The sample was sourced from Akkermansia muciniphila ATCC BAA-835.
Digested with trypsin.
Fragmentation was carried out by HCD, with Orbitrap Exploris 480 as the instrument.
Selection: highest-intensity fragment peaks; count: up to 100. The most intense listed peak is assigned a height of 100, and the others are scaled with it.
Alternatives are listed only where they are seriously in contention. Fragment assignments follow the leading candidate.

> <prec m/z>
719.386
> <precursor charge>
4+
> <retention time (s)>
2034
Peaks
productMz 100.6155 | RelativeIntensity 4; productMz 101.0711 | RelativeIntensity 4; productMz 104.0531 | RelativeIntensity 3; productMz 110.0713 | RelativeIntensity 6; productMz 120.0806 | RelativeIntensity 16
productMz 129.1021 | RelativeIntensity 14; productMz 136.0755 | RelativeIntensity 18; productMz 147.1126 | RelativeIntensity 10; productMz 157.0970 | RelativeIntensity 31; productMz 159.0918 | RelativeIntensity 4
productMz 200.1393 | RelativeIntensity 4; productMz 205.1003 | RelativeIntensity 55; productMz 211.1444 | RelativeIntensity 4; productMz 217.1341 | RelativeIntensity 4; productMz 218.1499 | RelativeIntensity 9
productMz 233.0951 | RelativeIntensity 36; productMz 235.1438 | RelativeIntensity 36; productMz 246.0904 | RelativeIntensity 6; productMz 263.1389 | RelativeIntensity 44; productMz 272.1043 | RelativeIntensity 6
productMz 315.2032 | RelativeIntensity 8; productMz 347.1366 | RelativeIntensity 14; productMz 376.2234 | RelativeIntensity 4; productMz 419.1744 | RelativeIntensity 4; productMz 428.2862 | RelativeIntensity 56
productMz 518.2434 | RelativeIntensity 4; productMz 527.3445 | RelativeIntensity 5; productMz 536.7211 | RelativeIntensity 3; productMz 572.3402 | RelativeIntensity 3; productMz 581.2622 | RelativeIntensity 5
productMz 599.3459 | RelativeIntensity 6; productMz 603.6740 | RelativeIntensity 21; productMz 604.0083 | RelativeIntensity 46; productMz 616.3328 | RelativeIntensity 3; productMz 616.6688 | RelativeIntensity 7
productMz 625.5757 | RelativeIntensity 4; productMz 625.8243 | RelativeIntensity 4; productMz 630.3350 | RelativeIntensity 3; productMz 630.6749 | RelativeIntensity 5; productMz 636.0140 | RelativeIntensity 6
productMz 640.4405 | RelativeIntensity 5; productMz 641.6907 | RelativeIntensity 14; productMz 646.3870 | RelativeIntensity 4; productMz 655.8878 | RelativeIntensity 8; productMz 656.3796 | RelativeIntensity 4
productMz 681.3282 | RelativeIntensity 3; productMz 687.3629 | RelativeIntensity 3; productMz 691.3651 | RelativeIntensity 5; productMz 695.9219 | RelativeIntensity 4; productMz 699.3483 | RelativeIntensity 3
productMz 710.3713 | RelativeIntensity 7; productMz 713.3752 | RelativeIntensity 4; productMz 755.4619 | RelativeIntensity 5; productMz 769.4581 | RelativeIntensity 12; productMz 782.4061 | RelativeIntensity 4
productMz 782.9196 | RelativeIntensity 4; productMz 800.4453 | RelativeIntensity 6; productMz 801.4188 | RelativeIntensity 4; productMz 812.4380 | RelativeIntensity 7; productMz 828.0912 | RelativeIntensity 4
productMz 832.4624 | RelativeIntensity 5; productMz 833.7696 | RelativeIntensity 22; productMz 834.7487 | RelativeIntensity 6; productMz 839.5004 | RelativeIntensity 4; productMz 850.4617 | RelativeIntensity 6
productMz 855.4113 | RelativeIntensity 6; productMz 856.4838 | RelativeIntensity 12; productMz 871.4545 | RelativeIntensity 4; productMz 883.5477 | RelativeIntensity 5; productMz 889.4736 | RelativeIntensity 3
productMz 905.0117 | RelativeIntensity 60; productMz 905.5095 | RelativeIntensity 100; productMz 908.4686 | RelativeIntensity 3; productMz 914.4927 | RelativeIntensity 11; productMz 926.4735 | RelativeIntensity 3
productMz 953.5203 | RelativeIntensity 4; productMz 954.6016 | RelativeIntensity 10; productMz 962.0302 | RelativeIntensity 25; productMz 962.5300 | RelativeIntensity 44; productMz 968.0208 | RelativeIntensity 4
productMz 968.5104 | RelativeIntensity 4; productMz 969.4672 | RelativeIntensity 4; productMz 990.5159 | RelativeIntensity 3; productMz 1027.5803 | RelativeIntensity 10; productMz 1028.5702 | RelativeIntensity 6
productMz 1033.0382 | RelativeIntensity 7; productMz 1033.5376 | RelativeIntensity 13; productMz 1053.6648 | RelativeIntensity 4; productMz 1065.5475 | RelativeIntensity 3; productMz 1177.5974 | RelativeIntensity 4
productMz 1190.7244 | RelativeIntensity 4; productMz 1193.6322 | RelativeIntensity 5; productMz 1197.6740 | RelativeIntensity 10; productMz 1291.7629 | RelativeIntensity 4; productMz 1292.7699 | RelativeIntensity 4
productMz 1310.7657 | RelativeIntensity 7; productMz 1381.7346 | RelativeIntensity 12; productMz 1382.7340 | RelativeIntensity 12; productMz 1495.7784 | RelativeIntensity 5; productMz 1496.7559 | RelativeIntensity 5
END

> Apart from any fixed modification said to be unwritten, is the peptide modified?
Yes, it carries oxidation on M13.

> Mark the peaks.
{"immonium M": 104.05, "y1-H2O": 129.10, "immonium Y": 136.08, "y1": 147.11, "y2-H2O": 200.14, "y2": 218.15, "a2": 235.14, "b2": 263.14, "y3": 315.20, "b3": 376.22, "y5": 572.34, "y11++": 599.35, "y24++++": 625.58, "y24++++ isotope": 625.82, "y12++": 655.89, "y6": 687.36, "y7": 800.45, "y23+++": 801.42, "y24+++": 833.77, "y25+++": 871.45, "y8": 914.49, "y9": 1027.58, "y20-CH4SO++": 1033.54, "y20++": 1065.55, "y11": 1197.67, "y12-H2O": 1292.77, "y12": 1310.77}

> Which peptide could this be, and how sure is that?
{"VYLPSGKDAEGNM[+15.9949]SVLGILNLDKEPAK": "fairly high"}